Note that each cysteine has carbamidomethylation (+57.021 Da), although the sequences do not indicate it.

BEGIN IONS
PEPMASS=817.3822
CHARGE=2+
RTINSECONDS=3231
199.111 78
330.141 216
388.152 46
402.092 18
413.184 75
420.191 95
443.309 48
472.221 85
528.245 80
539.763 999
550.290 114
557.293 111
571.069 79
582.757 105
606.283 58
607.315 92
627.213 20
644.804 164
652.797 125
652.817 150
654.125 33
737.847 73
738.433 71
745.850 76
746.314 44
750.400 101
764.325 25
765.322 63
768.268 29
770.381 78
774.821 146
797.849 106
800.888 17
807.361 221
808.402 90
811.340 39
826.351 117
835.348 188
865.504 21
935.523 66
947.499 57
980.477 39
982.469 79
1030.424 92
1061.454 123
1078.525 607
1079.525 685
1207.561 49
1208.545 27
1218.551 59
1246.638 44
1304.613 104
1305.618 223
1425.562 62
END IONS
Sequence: [+42.0106]-TWPEPPNYYEAPK
Est. probability: 0.99
Precursor error: +2.3 ppm
Matched intensity: 49%
Backbone bonds with an ion: 6 of 12
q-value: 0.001
Protein: NADH:ubiquinone oxidoreductase 20,9 kD-like subunit (CHLRE_06g267200v5, Q6UP28)
Protein positions: 2-14
Species: Chlamydomonas reinhardtii
Neutral mass: 1632.750 Da
Residues the ladder does not order: P5-N7, Y9-K13
Annotation:
mz,ion
330.14,b2+
413.18,internal WPE
472.22,internal PPNY
539.76,y9++
607.32,y5+
652.82,y11++
745.85,y12++
764.33,internal PPNYYE
770.38,y6+
1078.53,y9+
1079.53,y9+ isotope
1207.56,y10+
1304.61,y11+

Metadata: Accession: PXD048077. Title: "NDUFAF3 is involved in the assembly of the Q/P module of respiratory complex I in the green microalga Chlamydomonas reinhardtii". Source organism: Chlamydomonas reinhardtii. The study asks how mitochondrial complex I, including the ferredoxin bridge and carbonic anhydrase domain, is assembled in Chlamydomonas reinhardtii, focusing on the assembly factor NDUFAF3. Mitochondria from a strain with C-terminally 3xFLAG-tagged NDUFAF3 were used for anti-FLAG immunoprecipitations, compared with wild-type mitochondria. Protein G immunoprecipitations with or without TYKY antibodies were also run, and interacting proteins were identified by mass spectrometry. Sample conditions: material: purified mitochondria; extract: immunoprecipitation eluate. The peptides come from proteins digested with trypsin. Which instrument? Q Exactive.